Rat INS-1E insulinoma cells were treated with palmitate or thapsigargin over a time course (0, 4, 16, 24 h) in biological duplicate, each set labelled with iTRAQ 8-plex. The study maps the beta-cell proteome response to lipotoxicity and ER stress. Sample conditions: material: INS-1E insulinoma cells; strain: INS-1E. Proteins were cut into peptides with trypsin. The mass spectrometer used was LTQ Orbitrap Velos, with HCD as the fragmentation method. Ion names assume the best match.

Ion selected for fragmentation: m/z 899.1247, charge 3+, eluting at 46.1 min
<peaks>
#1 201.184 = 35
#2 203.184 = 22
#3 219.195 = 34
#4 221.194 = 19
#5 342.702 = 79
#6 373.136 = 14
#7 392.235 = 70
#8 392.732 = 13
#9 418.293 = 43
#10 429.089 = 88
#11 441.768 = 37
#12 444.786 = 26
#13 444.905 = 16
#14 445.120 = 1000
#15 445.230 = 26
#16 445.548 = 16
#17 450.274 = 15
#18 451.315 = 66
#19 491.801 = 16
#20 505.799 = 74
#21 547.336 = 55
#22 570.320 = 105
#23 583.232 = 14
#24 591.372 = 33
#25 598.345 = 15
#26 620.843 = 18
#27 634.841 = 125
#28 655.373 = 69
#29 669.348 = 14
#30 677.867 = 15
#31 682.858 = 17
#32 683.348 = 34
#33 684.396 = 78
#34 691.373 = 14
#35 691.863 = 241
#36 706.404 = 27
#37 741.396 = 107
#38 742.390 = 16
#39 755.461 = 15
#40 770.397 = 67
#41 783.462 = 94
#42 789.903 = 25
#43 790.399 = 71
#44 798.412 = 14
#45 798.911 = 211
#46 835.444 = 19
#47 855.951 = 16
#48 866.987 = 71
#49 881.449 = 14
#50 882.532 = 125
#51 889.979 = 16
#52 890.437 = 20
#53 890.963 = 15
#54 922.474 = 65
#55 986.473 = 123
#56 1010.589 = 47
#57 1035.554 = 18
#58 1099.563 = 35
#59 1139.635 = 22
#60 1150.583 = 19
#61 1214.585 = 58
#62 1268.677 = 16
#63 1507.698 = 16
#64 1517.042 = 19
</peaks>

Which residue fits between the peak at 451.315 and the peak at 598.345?
Gap 147.030: methionine (M) with oxidation, residue mass 147.035.

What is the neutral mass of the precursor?
Taking the proton mass 1.00728 off the m/z and then multiplying by 3 gives 2694.352 Da.

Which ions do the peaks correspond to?
- 451.32: y1+
- 598.35: y2+
- 655.37: y3+
- 770.40: y4+
- 986.47: y6+
- 1099.56: y7+
- 1214.59: y8+
- 418.29: b1+
- 547.34: b2+
- 684.40: b3+
- 342.70: b3++
- 783.46: b4+
- 392.24: b4++
- 882.53: b5+
- 441.77: b5++
- 1010.59: b6+
- 505.80: b6++
- 1139.64: b7+
- 570.32: b7++
- 1268.68: b8+
- 634.84: b8++
- 691.86: b9++
- 741.40: b10++
- 798.91: b11++
- 591.37: y3-CH4SO+
- 706.40: y4-CH4SO+
- 835.44: y5-CH4SO+
- 922.47: y6-CH4SO+
- 1035.55: y7-CH4SO+
- 1150.58: y8-CH4SO+
- 682.86: b9-H2O++
- 683.35: b9-NH3++
- 789.90: b11-H2O++
- 790.40: b11-NH3++
- 755.46: a4+
- 373.14: internal EEN
- 392.73: b4++ 13C

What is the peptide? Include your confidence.
(itraq8)-LEHVVQEENVDISEDGM(ox)K(itraq8)
Match confidence: firm